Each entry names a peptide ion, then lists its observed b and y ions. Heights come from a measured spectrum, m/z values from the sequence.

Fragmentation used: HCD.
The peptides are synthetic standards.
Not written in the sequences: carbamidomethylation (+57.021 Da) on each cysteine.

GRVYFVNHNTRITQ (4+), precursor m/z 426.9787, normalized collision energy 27
147.076:40[y1] 214.130:33[b2] 248.124:9[y2] 313.198:66[b3] 366.704:4[y6^2] 418.724:8[b7^2] 435.233:36[y7^2] 448.902:32[b11^3]
476.262:100[b4] 486.597:9[b12^3] 487.254:13[b8^2] 492.254:45[y8^2] 520.279:38[b13^3] 541.789:67[y9^2] 615.323:41[y10^2] 618.357:19[y5]
623.330:47[b5] 672.850:6[b11^2] 722.398:11[b6] 732.400:23[y6] 836.441:12[b7] 869.459:6[y7] 983.502:6[y8]

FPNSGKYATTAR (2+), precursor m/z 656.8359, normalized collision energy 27
175.119:4[y1] 245.128:10[b2] 347.204:4[y3] 359.171:6[b3] 434.238:2[y8^2] 446.203:5[b4] 448.251:4[y4] 477.754:3[y9^2]
519.289:7[y5] 534.775:30[y10^2] 583.302:100[y11^2] 631.320:8[b6] 682.352:18[y6] 794.383:3[b7] 810.447:5[y7] 867.468:14[y8]
954.500:18[y9] 1068.543:25[y10] 1138.553:2[b11] 1165.596:2[y11]

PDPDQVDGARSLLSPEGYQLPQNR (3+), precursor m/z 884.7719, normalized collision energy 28
175.119:7[y1] 213.087:68[b2] 257.640:5[y4^2] 289.162:4[y2] 417.220:4[y3] 425.167:12[b4] 514.273:79[y4] 553.225:12[b5]
601.302:65[y10^2] 626.302:5[b12^2] 627.357:28[y5] 644.818:16[y11^2] 652.294:7[b6] 682.844:11[b13^2] 726.360:12[b14^2] 755.416:25[y6]
767.321:11[b7] 774.886:4[b15^2] 839.408:9[b16^2] 867.918:4[b17^2] 918.479:11[y7] 943.498:51[y17^2] 949.450:4[b18^2] 975.501:32[y8]
1001.011:61[y18^2] 1013.479:5[b19^2] 1050.545:40[y19^2] 1070.021:7[b20^2] 1104.543:11[y9] 1114.575:35[y20^2] 1172.088:23[y21^2] 1201.596:47[y10]
1220.614:100[y22^2] 1251.596:4[b12] 1278.128:18[y23^2] 1288.628:18[y11] 1364.680:7[b13] 1401.712:5[y12] 1451.713:9[b14]